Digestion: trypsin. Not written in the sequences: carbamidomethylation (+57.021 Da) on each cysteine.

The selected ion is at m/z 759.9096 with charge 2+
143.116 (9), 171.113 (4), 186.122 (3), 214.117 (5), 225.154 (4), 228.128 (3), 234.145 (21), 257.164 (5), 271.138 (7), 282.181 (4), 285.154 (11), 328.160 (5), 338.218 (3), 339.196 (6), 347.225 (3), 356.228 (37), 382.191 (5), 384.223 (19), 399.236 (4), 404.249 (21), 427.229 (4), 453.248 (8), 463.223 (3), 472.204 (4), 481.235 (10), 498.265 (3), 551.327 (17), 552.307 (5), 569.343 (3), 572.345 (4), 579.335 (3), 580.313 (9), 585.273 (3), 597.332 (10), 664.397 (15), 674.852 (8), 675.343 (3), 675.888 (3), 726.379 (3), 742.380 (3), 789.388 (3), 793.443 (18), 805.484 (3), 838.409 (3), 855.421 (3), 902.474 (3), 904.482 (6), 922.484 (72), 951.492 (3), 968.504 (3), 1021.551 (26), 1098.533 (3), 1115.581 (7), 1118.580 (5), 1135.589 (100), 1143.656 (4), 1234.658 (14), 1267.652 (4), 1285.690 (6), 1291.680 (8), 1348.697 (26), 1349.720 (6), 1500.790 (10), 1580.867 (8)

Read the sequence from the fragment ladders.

Charge 2+ and m/z 759.9096 put the neutral mass of the precursor at 1517.805 Da.

Take water plus a proton (19.018) as the start and read the y series from the C-terminus:
y2 234.145: +215.127 = perhaps K + S (order unknown)
y3 347.225: +113.080 = L/I
y4 404.249: +57.024 = G
y5 551.327: +147.078 = F
y6 664.397: +113.070 = L/I
y7 793.443: +129.046 = E
y8 922.484: +129.041 = E
y9 1021.551: +99.067 = V
y10 1135.589: +114.038 = N
y11 1234.658: +99.069 = V
y12 1291.680: +57.022 = G
y13 1348.697: +57.017 = G
Interval from the last y ion to the full peptide (MH+): 170.11 = perhaps A + V, or G + L/I (order unknown)

b series | from N-terminus | start H+ (1.007):
b2 171.113: +170.106 = perhaps A + V, or G + L/I (order unknown)
b(n) 285.154: +114.041 = maybe N, or G + G
b(n) 384.223: +99.069 = V
b(n) 498.265: +114.042 = N
b(n) 597.332: +99.067 = V
b(n) 726.379: +129.047 = E
b(n) 855.421: +129.042 = E
b(n) 968.504: +113.083 = L/I
b(n) 1115.581: +147.077 = F
b(n) 1285.690: +170.109 = perhaps A + V, or G + L/I (order unknown)
From the final b ion to the full peptide (MH+, water subtracted): 215.11 = perhaps K + S (order unknown)

From these steps alone: <gap 170.106>GGVNVEELFGL<gap 215.127>. L is written for L/I.

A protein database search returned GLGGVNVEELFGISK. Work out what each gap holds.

170.106: GL, 170.106 by calculation
215.127: SK, 215.127 by calculation
Total: 1517.809 Da calculated, 1517.805 Da from the precursor.

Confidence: very high
Peak annotations:
mz,ion
143.12,a2
171.11,b2
186.12,int VN-CO
214.12,int VN
234.15,y2
271.14,int GVN
285.15,b4
328.16,int GGVN
347.23,y3
356.23,a5
384.22,b5
404.25,y4
472.20,int NVEE
481.24,b6-NH3
498.27,b6
551.33,y5
579.34,b7-H2O
580.31,b7-NH3
597.33,b7
664.40,y6
674.85,y13^2
726.38,b8
793.44,y7
838.41,b9-NH3
855.42,b9
904.48,y8-H2O
922.48,y8
951.49,b10-NH3
968.50,b10
1021.55,y9
1098.53,b11-NH3
1115.58,b11
1118.58,y10-NH3
1135.59,y10
1234.66,y11
1267.65,b13-H2O
1285.69,b13
1291.68,y12
1348.70,y13